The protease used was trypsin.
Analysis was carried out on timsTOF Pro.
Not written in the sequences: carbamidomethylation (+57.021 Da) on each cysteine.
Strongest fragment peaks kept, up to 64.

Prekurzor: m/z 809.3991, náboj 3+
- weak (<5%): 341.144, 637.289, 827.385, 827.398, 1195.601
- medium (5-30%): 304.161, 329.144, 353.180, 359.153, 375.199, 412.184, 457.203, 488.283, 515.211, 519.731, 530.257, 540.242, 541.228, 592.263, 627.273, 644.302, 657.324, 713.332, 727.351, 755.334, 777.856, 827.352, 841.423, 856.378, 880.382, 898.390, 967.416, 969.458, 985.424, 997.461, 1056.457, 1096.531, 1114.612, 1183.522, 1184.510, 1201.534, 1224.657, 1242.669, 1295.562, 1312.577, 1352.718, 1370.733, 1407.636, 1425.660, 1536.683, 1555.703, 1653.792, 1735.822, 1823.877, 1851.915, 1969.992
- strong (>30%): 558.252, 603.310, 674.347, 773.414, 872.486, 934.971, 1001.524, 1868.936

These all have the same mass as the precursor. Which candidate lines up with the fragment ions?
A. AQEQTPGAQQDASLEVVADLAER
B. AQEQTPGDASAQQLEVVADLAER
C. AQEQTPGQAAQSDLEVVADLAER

Option B: AQEQTPGDASAQQLEVVADLAER.

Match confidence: confident
Fragment matches: y2 = 304.161, b3 = 329.144, internal PGDA = 341.144, internal EQT = 359.153, y3 = 375.199, b4 = 457.203, y4 = 488.283, a5 = 530.257, b5-H2O = 540.242, b5-NH3 = 541.228, b5 = 558.252, y5 = 603.310, b6-H2O = 637.289, y6-NH3 = 657.324, y6 = 674.347, y7 = 773.414, b8 = 827.352, y8 = 872.486, b9-H2O = 880.382, b9 = 898.390, y18(2+) = 934.971, b10-H2O = 967.416, b10 = 985.424, y9 = 1001.524, b11 = 1056.457, y10 = 1114.612, b12 = 1184.510, y11-H2O = 1224.657, y11 = 1242.669, b13-NH3 = 1295.562, b13 = 1312.577, y12-H2O = 1352.718, y12 = 1370.733, b14-H2O = 1407.636, b14 = 1425.660, b15-H2O = 1536.683, b17-NH3 = 1735.822, b18 = 1823.877, y18-NH3 = 1851.915, y18 = 1868.936, y19 = 1969.992